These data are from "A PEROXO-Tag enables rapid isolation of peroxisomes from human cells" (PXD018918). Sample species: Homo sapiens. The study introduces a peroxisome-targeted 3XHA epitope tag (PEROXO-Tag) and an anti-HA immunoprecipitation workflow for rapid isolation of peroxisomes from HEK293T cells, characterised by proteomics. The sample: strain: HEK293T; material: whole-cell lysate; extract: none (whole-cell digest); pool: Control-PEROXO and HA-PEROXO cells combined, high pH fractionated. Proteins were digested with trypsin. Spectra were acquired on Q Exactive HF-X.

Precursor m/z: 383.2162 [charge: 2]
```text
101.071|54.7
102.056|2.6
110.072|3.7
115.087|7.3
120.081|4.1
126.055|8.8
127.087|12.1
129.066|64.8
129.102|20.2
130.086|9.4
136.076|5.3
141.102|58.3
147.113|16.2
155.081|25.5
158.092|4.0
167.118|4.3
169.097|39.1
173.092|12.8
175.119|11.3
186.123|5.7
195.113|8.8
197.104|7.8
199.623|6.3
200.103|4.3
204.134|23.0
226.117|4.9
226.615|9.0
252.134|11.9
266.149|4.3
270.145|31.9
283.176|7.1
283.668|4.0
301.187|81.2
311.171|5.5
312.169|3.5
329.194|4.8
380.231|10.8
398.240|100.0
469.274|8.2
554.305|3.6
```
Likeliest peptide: GAAPAPPGK, very high
Molecular formula: C34H56N10O10 | Calculated mass: 764.4181 Da | Share of listed intensity explained: 82% | Backbone bonds with an ion: 7 of 8 | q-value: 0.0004 | Organism: Homo sapiens | Order taken from the database: G1-A2
Marked peaks: 147.113 y_1; 204.134 y_2; 301.187 y_3; 398.240 y_4; 199.623 y_4 2+; 469.274 y_5; 283.668 y_6 2+; 129.066 b_2; 200.103 b_3; 129.102 y_1-H2O; 130.086 y_1-NH3; 186.123 y_2-H2O; 283.176 y_3-H2O; 380.231 y_4-H2O; 101.071 a_2; 127.087 internal PG-CO; 141.102 internal AP-CO; 155.081 internal PG; 167.118 internal PP-CO; 169.097 internal AP; 195.113 internal PP; 252.134 internal PPG; 266.149 internal PAP; 311.171 internal AAPA